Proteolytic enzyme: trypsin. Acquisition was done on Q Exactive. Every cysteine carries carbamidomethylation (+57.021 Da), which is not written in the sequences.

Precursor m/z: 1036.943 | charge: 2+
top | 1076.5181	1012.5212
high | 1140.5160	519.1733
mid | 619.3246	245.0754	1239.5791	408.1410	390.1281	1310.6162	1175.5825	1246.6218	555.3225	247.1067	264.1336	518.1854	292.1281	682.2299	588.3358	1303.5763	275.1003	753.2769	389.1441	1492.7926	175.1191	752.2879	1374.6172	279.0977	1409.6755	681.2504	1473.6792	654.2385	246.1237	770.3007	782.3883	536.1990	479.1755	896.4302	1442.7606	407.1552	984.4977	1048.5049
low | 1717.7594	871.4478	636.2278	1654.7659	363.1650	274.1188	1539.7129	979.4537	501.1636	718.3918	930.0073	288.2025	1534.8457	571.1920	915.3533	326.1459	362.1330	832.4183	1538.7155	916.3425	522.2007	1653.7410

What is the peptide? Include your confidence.
QYDEYAYPM[Oxidation]NYPSM[Oxidation]LR
Probability: 99%
Runners-up: n/a

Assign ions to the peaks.
175.1191 [y1], 288.2025 [y2], 619.3246 [y5], 782.3883 [y6], 896.4302 [y7], 1140.5160 [y9], 1303.5763 [y10], 1374.6172 [y11], 292.1281 [b2], 407.1552 [b3], 536.1990 [b4], 770.3007 [b6], 555.3225 [y5-64], 718.3918 [y6-64], 1076.5181 [y9-64], 1239.5791 [y10-64], 1310.6162 [y11-64], 1473.6792 [y12-64], 1717.7594 [y14-64], 274.1188 [b2-18], 275.1003 [b2-17], 389.1441 [b3-18], 390.1281 [b3-17], 518.1854 [b4-18], 519.1733 [b4-17], 681.2504 [b5-18], 682.2299 [b5-17], 752.2879 [b6-18], 753.2769 [b6-17], 915.3533 [b7-18], 916.3425 [b7-17], 264.1336 [a2], 408.1410 [internal YDE], 479.1755 [internal DEYA], 522.2007 [internal YPM[Oxidation]N]

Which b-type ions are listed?
b2, b3, b4 and b6.